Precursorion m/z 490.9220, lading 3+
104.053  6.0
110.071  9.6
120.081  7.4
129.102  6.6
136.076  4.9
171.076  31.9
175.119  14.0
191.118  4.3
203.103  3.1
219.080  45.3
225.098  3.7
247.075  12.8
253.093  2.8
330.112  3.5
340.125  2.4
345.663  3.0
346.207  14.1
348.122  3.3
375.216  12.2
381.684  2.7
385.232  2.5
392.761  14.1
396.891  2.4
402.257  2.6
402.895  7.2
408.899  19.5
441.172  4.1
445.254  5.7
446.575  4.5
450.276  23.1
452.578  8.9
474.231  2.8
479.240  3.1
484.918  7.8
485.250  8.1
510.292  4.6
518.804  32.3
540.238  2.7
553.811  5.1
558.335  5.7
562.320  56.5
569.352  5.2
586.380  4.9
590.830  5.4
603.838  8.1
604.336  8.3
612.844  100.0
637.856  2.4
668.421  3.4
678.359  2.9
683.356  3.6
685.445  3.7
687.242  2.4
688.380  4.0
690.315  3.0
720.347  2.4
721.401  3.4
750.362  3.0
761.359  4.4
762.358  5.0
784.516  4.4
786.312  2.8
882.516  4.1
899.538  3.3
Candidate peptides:
1. DMTSHDVVAIARR (prob. 0.99)
Precursor error: +2.2 ppm; Backbone bonds with an ion: 10 of 12; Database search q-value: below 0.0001; From protein: tRNA pseudouridine synthase B (truB, B2UQ50); Protein positions: 21-33; Measured neutral mass: 1469.744 Da; Stretches of unproven order: A9-I10, A11-R12
Marked peaks: 104.053 is M immonium; 110.071 is H immonium; 175.119 is y1; 219.080 is a2; 225.098 is int. SH; 247.075 is b2; 253.093 is int. HD; 330.112 is b3-H2O; 340.125 is int. SHD; 348.122 is b3; 375.216 is y10 3+; 385.232 is y3-NH3; 392.761 is y7 2+; 402.257 is y3; 408.899 is y11 3+; 441.172 is int. TSHD; 450.276 is y8 2+; 452.578 is y12 3+; 484.918 is prec-H2O 3+; 485.250 is prec-NH3 3+; 510.292 is y9-NH3 2+; 518.804 is y9 2+; 553.811 is y10-NH3 2+; 562.320 is y10 2+; 569.352 is y5-NH3; 586.380 is y5; 603.838 is y11-H2O 2+; 604.336 is y11-NH3 2+; 612.844 is y11 2+; 668.421 is y6-NH3; 678.359 is y12 2+; 685.445 is y6; 687.242 is b6; 784.516 is y7; 786.312 is b7; 882.516 is y8-NH3; 899.538 is y8

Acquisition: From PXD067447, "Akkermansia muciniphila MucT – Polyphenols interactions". Organism of origin: Akkermansia muciniphila ATCC BAA-835. Sample conditions: strain: MucT (ATCC BAA-835); material: cells; medium: basal medium; treatment: vehicle control; time: 12 h. Cleaved with trypsin. Mass spectrometer: Orbitrap Exploris 480. Fragmentation method: HCD.